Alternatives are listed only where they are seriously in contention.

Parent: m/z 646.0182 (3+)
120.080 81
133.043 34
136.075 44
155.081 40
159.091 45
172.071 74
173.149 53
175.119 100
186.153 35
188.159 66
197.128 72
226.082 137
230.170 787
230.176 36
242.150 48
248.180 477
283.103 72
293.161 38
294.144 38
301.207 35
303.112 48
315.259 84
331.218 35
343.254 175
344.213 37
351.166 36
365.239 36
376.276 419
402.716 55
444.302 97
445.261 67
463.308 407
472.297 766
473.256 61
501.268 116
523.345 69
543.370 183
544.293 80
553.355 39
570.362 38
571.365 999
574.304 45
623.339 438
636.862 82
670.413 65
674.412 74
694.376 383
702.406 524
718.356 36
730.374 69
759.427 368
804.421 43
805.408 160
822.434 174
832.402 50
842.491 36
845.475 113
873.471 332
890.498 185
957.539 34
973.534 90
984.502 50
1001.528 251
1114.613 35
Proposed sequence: [+229.1629]-LEVMGNQLQAC[+57.0215]SK[+229.1629] [0.99]
Modified residues: a TMT 6/10/11-plex tag on the N-terminus, carbamidomethylation on C11 and a TMT 6/10/11-plex tag on K13
Formula: C76[13C]8H144N20[15N]2O25S2
Cleavages seen: 12 of 12
Precursor neutral mass: 1935.033 Da
Fragment ions:
mz,ion
133.04,imm C(cam)
172.07,internal GN
230.17,intact tag
242.15,internal QL
303.11,internal MGN
315.26,a1
343.25,b1
376.28,y1
402.72,y5-H2O++
444.30,a2
463.31,y2
472.30,b2
543.37,a3
553.36,b3-H2O
571.37,b3
623.34,y3
674.41,a4
694.38,y4
702.41,b4
759.43,b5
804.42,y5-H2O
805.41,y5-NH3
822.43,y5
845.48,a6
873.47,b6
973.53,a7
984.50,b7-NH3
1001.53,b7
1114.61,b8

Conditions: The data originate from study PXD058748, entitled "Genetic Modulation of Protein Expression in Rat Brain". Organism of origin: Rattus norvegicus. The peptides come from proteins digested with trypsin. Recorded with HCD fragmentation (instrument: Orbitrap Fusion).